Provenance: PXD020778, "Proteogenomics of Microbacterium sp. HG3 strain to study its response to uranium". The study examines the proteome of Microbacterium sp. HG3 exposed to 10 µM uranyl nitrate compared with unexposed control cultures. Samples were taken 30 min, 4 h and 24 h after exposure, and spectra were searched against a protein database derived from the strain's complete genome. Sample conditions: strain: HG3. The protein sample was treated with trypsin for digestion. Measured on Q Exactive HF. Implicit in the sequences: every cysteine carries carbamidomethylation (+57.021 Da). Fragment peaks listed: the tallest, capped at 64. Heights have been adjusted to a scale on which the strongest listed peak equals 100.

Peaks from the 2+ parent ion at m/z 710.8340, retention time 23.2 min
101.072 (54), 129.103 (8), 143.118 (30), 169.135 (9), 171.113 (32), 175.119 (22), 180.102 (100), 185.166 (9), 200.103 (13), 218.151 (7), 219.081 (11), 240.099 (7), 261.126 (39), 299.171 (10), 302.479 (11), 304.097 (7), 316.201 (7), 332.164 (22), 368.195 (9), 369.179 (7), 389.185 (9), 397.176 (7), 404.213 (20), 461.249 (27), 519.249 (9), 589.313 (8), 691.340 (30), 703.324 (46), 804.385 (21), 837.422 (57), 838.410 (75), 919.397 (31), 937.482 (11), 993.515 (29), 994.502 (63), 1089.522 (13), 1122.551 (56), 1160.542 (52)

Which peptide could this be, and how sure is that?
IM[+15.9949]AGLDTPSN[+0.9840]GEAK (prob. 0.98)

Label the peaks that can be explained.
218.151 y2
404.213 y4
519.249 y5
703.324 y7
804.385 y8
919.397 y9
1160.542 y12
261.126 b2
332.164 b3
389.185 b4
129.103 y1-H2O

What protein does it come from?
Energy-dependent translational throttle protein EttA (ettA, A0ACD4B1E5, Microbacterium maritypicum), residues 50 to 63.

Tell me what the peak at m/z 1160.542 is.
mz=1160.542; ion=y12; description=the last 12 residues (AGLDTPSNGEAK), charge 1+

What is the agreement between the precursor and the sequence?
The calculated m/z comes out at 710.8349, for an error of -1.2 ppm.

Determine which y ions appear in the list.
y2, y4, y5, y7, y8, y9 and y12.